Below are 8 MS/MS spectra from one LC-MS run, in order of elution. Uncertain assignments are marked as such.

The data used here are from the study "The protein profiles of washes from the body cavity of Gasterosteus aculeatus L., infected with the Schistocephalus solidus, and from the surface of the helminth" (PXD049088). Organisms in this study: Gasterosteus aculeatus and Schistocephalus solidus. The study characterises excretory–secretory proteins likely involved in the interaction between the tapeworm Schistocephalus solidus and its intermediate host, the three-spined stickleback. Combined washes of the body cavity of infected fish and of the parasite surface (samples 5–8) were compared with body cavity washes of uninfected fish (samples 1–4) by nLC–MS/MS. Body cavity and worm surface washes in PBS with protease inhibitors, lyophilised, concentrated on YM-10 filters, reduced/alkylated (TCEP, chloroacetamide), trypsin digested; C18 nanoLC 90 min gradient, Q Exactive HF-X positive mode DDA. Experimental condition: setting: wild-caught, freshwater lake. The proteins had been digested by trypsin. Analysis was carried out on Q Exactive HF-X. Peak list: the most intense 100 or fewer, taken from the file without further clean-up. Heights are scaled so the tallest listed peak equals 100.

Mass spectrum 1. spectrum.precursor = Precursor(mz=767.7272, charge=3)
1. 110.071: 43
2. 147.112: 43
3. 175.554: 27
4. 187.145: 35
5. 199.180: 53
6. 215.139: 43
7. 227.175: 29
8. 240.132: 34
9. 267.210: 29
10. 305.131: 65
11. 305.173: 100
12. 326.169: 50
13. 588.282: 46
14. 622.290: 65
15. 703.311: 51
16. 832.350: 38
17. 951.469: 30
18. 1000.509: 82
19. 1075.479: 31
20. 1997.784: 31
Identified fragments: b6^2+ = 305.173 | y5 = 588.282 | y6 = 703.311 | y7 = 832.350 | b9 = 1000.509
Proposed peptide: LRPANGLYDIIEIEDANNNR isolated at M+1, 90%
Modified residues: none | Molecular formula: C98H158N30O34 | Bond coverage: 5 of 19

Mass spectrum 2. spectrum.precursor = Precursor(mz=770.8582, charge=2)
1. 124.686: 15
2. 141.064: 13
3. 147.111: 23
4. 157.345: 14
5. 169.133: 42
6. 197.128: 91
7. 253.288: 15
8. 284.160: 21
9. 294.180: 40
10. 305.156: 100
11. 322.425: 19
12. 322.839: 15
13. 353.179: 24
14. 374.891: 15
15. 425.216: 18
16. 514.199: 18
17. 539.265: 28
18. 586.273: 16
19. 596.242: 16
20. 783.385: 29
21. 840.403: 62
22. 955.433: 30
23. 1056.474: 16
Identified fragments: y1 = 147.111 | a2 = 169.133 | b2 = 197.128 | b3 = 284.160 | y2 = 294.180 | b4-H2O = 353.179 | y3 = 425.216 | y4 = 539.265 | b6 = 586.273 | y6 = 783.385 | y7 = 840.403 | y8 = 955.433 | y9 = 1056.474
Proposed peptide: [+26.0157]-LGSSNTDGPFNMFK, 85%
Modified residues: an acetaldehyde adduct on the N-terminus | Precursor mass error: -0.6 ppm | Bond coverage: 10 of 13

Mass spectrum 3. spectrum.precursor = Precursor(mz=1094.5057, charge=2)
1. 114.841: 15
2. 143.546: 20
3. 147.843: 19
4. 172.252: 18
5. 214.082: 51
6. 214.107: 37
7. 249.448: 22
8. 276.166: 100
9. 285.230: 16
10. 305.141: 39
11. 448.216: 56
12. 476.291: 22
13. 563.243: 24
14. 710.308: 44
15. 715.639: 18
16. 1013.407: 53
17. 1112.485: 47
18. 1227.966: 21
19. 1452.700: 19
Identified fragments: y2 = 276.166 | y4 = 448.216 | y5 = 563.243 | y6 = 710.308 | y9 = 1013.407 | y10 = 1112.485
Proposed peptide: GILGYTEDQVVSTDFN[+0.9840]GDTR, 90%
Modified residues: deamidation on N16 | Molecular formula: C93H142N24O37 | Precursor mass error: +0.0 ppm | Bond coverage: 6 of 19

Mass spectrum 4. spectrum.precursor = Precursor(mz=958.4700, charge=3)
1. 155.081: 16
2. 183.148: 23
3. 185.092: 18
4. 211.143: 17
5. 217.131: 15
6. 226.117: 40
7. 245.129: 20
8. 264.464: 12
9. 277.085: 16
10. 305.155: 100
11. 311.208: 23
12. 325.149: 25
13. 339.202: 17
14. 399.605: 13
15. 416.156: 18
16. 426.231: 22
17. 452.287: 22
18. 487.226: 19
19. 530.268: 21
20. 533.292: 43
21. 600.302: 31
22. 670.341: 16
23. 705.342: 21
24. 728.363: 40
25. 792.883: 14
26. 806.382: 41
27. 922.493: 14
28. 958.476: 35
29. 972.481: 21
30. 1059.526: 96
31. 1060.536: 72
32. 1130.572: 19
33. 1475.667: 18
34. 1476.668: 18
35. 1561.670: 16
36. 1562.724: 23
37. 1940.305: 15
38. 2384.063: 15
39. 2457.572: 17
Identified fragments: PGA internal = 226.117 | b2 = 277.085 | IQP internal = 339.202 | PSC[+57.0215]A internal = 416.156 | PGAIS internal = 426.231 | PIIQ internal = 452.287 | b4 = 487.226 | y11^2+ = 530.268 | y5 = 533.292 | b5 = 600.302 | y7 = 705.342 | b6 = 728.363 | y8 = 806.382 | b8 = 972.481 | y11 = 1059.526 | y11 M+1 = 1060.536 | y12 = 1130.572
Proposed peptide: M[+15.9949]EPIIQPFPGAISPSC[+57.0215]APGVTGDSGLEK isolated at M+2, 90%
Modified residues: oxidation on M1 and carbamidomethylation on C16 | Molecular formula: C125H199N31O42S2 | Bond coverage: 10 of 27

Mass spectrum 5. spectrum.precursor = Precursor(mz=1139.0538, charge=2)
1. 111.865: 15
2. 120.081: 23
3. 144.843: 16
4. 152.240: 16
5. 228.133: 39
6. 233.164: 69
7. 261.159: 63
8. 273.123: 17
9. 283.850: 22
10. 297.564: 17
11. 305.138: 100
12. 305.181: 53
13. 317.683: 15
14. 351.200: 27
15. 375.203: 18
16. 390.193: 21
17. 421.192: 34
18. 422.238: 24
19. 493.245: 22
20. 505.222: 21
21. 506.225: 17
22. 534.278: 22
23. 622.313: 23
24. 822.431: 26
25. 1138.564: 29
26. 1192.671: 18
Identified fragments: Imm-F = 120.081 | IGG internal = 228.133 | a2 = 233.164 | b2 = 261.159 | y3 = 351.200 | FIGG internal = 375.203 | y4 = 422.238 | y6 = 622.313 | y8 = 822.431
Proposed peptide: LFIGGLSYETEEDSLAEAFGK isolated at M+1, 90%
Modified residues: none | Molecular formula: C103H154N22O36 | Bond coverage: 5 of 20

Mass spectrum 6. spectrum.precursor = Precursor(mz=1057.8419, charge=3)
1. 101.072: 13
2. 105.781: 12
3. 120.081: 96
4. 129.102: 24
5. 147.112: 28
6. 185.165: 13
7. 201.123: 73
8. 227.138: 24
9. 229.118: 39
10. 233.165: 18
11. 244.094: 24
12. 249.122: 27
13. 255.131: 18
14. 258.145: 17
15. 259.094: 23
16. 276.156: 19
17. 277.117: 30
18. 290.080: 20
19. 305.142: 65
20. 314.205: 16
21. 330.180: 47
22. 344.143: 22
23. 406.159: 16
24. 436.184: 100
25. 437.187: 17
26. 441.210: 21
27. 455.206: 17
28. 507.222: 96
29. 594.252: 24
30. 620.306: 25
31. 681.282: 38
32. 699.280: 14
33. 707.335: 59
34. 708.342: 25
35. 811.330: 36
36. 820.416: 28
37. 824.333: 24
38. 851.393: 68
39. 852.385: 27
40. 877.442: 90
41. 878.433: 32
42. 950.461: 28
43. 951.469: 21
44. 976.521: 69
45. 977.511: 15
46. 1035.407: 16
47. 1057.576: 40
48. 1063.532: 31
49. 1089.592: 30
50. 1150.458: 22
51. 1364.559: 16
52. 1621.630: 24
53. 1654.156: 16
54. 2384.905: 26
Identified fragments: Imm-Q = 101.072 | Imm-F = 120.081 | y1-H2O = 129.102 | y1 = 147.112 | a2 = 201.123 | b2 = 229.118 | DQ internal = 244.094 | FE-CO internal = 249.122 | y2-H2O = 258.145 | EE internal = 259.094 | y2 = 276.156 | FE internal = 277.117 | C[+57.0215]E internal = 290.080 | LSL internal = 314.205 | b3 = 344.143 | FEE internal = 406.159 | y3 = 436.184 | y3 M+1 = 437.187 | y4 = 507.222 | y5 = 620.306 | y6 = 707.335 | y6 M+1 = 708.342 | b14^2+ = 811.330 | y7 = 820.416 | y8 = 877.442 | y9 = 976.521 | y10 = 1089.592 | b14 = 1621.630
Proposed peptide: DLDQN[+0.9840]GDDKVDFEEFLSLIVGLSIAC[+57.0215]EK isolated at M+1, 85%
Modified residues: deamidation on N5 and carbamidomethylation on C26 | Molecular formula: C138H216N32O51S | Bond coverage: 13 of 27

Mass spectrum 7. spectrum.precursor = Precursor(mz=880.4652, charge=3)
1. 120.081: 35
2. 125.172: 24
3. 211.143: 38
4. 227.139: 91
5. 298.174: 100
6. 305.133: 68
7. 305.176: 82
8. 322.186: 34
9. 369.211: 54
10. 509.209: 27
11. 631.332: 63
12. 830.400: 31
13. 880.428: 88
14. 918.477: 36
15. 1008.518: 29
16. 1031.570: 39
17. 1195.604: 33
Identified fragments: b4 = 369.211 | y6 = 631.332 | y9 = 918.477 | y10 = 1031.570 | b11 = 1195.604
Proposed peptide: GPTLPEETLQELEGILSSIGVDVNK isolated at M+1, 60%

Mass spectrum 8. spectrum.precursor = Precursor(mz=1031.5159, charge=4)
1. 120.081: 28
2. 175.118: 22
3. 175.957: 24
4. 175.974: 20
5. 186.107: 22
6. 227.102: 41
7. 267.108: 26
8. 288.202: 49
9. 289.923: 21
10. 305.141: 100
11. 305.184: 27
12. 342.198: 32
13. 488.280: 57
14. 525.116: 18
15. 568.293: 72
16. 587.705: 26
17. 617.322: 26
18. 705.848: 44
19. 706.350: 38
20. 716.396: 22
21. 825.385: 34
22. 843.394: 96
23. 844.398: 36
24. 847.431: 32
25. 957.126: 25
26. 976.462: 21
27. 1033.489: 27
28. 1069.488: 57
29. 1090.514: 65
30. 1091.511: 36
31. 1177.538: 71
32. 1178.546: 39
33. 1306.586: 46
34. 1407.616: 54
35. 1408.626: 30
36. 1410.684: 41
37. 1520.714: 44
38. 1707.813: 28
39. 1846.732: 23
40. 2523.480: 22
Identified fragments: Imm-F = 120.081 | y1 = 175.118 | PE internal = 227.102 | b2 = 267.108 | y2 = 288.202 | ILD internal = 342.198 | y4 = 488.280 | PEILD internal = 568.293 | y5 = 617.322 | b12^2+ = 705.848 | b12^2+ M+1 = 706.350 | y6 = 716.396 | b7-H2O = 825.385 | b7 = 843.394 | b7 M+1 = 844.398 | y7 = 847.431 | y8 = 976.462 | y9 = 1033.489 | b9 = 1069.488 | y10 = 1090.514 | y10 M+1 = 1091.511 | y11 = 1177.538 | y11 M+1 = 1178.546 | y12 = 1306.586 | y13 = 1407.616 | y13 M+1 = 1408.626 | b12 = 1410.684 | y14 = 1520.714
Proposed peptide: EHITNTFPEILDLVGTSMFVAVSVLTESGGEMVEAELR isolated at M+2, 90%
Modified residues: none | Molecular formula: C181H290N44O61S2 | Bond coverage: 17 of 37